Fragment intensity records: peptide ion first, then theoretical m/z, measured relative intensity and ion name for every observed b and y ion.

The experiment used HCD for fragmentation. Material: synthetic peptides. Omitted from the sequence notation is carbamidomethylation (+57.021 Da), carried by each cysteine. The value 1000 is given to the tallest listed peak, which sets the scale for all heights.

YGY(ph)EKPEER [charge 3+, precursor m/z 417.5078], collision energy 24
-----
175.119  20 = y1
221.092  20 = b2
265.632  80 = y4^2
304.162  50 = y2
329.680  10 = y5^2
394.201  10 = y6^2
433.204  20 = y3
464.122  30 = b3
515.716  160 = y7^2
530.257  190 = y4
544.226  1000 = y8^2
593.164  30 = b4
658.352  20 = y5
787.394  10 = y6
-----

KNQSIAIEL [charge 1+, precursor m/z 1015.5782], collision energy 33
-----
243.145  430 = b2
261.145  110 = y2
371.204  500 = b3
458.236  420 = b4
571.320  880 = b5
642.357  1000 = b6
755.441  940 = b7
884.484  510 = b8
-----

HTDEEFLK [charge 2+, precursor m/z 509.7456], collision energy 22
-----
147.113  830 = y1
239.114  490 = b2
260.197  280 = y2
354.141  110 = b3
407.265  350 = y3
483.183  90 = b4
536.308  80 = y4
612.226  440 = b5
665.350  160 = y5
759.294  680 = b6
780.377  590 = y6
872.378  680 = b7
881.425  1000 = y7
-----

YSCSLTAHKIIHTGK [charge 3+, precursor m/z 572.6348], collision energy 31
-----
147.113  40 = y1
204.134  60 = y2
251.103  270 = b2
305.182  160 = y3
442.241  140 = y4
467.285  60 = y8^2
502.804  20 = y9^2
553.327  110 = y10^2
555.325  70 = y5
609.870  80 = y11^2
653.385  410 = y12^2
668.409  130 = y6
733.401  630 = y13^2
776.917  1000 = y14^2
796.504  90 = y7
933.563  80 = y8
1004.600  30 = y9
1105.648  30 = y10
-----

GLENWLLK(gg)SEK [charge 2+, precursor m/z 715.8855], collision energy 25
-----
147.113  290 = y1
171.113  340 = b2
276.155  90 = y2
300.155  130 = b3
363.187  670 = y3
414.198  140 = b4
566.311  170 = y8^2
600.278  260 = b5
605.325  660 = y4
630.833  450 = y9^2
642.833  70 = b10^2
687.375  420 = y10^2
713.362  190 = b6
718.409  850 = y5
826.446  100 = b7
831.493  1000 = y6
1017.573  500 = y7
1068.584  260 = b8
1131.616  510 = y8
1260.658  190 = y9
1284.658  120 = b10
-----

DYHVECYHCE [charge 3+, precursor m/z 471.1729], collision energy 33
-----
148.060  1000 = y1
308.091  330 = y2
322.637  50 = b5^2
416.156  920 = b3
445.150  460 = y3
515.225  360 = b4
552.714  80 = b8^2
567.211  180 = y8^2
608.213  260 = y4
644.267  300 = b5
768.244  180 = y5
804.298  50 = b6
897.287  70 = y6
996.355  70 = y7
-----

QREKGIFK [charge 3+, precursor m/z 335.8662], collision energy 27
-----
147.113  613 = y1
285.167  839 = b2
294.181  194 = y2
414.210  1000 = b3
430.243  355 = b7^2
439.266  452 = y7^2
464.287  968 = y4
542.305  774 = b4
599.326  548 = b5
-----

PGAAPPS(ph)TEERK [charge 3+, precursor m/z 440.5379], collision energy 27
-----
147.113  50 = y1
152.111  60 = y2^2
155.081  370 = b2
226.119  390 = b3
297.156  1000 = b4
303.214  110 = y2
331.677  130 = y5^2
394.208  500 = b5
432.257  170 = y3
512.229  210 = y8^2
561.299  300 = y4
611.777  100 = y11^2
662.347  90 = y5
-----

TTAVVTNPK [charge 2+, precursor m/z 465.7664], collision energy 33
-----
147.113  150 = y1
203.103  400 = b2
244.166  750 = y2
274.140  140 = b3
279.666  20 = y5^2
329.200  20 = y6^2
358.208  250 = y3
373.208  30 = b4
459.256  510 = y4
558.325  950 = y5
657.393  720 = y6
728.430  1000 = y7
829.478  80 = y8
-----

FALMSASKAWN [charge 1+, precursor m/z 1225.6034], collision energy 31
-----
219.113  150 = b2
332.197  320 = b3
463.237  90 = b4
518.272  300 = y4
550.269  120 = b5
605.304  300 = y5
621.307  140 = b6
676.341  80 = y6
708.339  110 = b7
836.433  210 = b8
907.471  1000 = b9
1093.550  320 = b10
-----

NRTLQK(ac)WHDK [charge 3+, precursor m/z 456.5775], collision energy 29
-----
147.113  230 = y1
186.603  60 = b3^2
200.103  30 = y3^2
243.145  20 = b4^2
262.140  510 = y2
271.151  220 = b2
293.143  140 = y4^2
307.174  20 = b5^2
372.199  720 = b3
378.195  220 = y5^2
392.227  130 = b6^2
399.199  800 = y3
442.225  30 = y6^2
485.283  1000 = b4
549.291  20 = y8^2
553.796  60 = b8^2
585.278  850 = y4
611.310  240 = b9^2
613.342  700 = b5
627.341  30 = y9^2
755.383  770 = y5
783.447  360 = b6
883.442  160 = y6
969.526  170 = b7
-----

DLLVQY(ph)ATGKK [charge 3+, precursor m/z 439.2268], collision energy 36
-----
147.113  1000 = y1
229.118  760 = b2
275.208  160 = y2
332.229  440 = y3
342.202  70 = b3
374.175  50 = y6^2
433.277  430 = y4
438.205  150 = y7^2
487.739  200 = y8^2
504.314  400 = y5
747.344  960 = y6
875.402  500 = y7
974.471  90 = y8
-----